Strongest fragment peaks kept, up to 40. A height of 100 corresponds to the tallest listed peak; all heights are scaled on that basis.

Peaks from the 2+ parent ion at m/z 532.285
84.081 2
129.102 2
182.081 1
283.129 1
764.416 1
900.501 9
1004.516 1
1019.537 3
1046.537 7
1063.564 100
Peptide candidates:
#1 RAQRPTATY 90%
PTMs: none
Molecular formula: C45H74N16O14
Calculated mass: 1062.5570 Da
Explained intensity: 81%
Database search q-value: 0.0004
From protein: Mitochondrial mRNA pseudouridine synthase RPUSD3 (RPUSD3, Q6P087)
Species: Homo sapiens
Fragment annotation:
* 182.081 = y1
* 283.129 = y2
* 764.416 = b7-NH3
* 1063.564 = prec

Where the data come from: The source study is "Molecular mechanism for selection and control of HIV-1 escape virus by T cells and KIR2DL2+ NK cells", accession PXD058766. Organisms in this study: Homo sapiens and Human immunodeficiency virus 1. Experimental condition: strain: CD4.221-C*12:02; material: B lymphoblastoid cells; treatment: HIV-1 NL4-3 PolV472A infection; genotype: virus Pol V472A mutant; time: 3 days post infection; extract: HLA class I peptides (W6/32 immunoprecipitation); fraction: even fraction pool. The samples were not digested with a protease. Acquired on Q Exactive HF.